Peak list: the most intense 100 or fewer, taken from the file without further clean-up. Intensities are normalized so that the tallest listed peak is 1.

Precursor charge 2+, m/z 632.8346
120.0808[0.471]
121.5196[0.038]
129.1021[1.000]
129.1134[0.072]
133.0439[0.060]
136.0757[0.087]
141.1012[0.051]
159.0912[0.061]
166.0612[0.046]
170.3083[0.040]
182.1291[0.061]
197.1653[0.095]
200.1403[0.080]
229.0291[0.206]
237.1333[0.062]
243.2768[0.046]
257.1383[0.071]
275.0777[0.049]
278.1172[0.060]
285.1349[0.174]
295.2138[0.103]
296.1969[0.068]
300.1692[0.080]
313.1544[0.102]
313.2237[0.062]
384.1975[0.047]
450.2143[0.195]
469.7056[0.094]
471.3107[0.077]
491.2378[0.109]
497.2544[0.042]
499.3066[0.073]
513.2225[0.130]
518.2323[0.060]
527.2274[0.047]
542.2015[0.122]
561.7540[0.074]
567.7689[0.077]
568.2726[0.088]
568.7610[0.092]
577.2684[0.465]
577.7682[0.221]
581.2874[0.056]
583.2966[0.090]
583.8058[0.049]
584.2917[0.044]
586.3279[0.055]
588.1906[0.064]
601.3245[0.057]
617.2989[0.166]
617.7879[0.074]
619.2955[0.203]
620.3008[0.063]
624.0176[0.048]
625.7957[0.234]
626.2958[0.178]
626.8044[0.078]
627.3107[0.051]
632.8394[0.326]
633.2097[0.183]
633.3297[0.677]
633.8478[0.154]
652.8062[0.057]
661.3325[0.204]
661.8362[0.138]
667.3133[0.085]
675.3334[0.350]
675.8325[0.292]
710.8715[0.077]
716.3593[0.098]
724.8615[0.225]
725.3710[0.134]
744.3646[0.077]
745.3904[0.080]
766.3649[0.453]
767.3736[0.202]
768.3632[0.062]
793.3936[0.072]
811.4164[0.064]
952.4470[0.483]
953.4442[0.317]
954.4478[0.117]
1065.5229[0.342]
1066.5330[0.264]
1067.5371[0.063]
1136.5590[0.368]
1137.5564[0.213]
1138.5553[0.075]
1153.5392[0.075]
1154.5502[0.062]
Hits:
1) KALWFQGRC[Carbamidomethyl]V, 99%
Mods: carbamidomethylation on C9
Molecular formula: C58H89N17O13S
Calculated monoisotopic mass: 1263.6546 Da
Intensity explained: 34%
Cleavages seen: 7 of 9
Protein match: Matrin-3 (MATR3, P43243)
Location: 555-564
Protein's organism: Homo sapiens
Neutral mass: 1263.655 Da
What each peak is: 278.1172: y2; 491.2378: y4; 619.2955: y5; 766.3649: y6; 952.4470: y7; 1065.5229: y8; 1136.5590: y9; 200.1403: b2; 313.2237: b3; 499.3066: b4; 182.1291: b2-H2O; 295.2138: b3-H2O; 296.1969: b3-NH3; 471.3107: a4; 120.0808: immonium F; 129.1134: immonium R; 133.0439: immonium C(cam); 159.0912: immonium W; 620.3008: y5 13C; 767.3736: y6 13C; 953.4442: y7 13C; 954.4478: y7 13C2; 1066.5330: y8 13C; 1067.5371: y8 13C2; 1137.5564: y9 13C; 1138.5553: y9 13C2

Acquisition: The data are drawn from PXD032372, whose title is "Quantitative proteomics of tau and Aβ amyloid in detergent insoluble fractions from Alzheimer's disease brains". Sample source (organism): Homo sapiens. Sample details: material: frontal cortex; clinical group: Alzheimer's disease. The protein sample was treated with Lys-N for digestion. The mass spectrometer used was Orbitrap Eclipse, with HCD as the fragmentation method.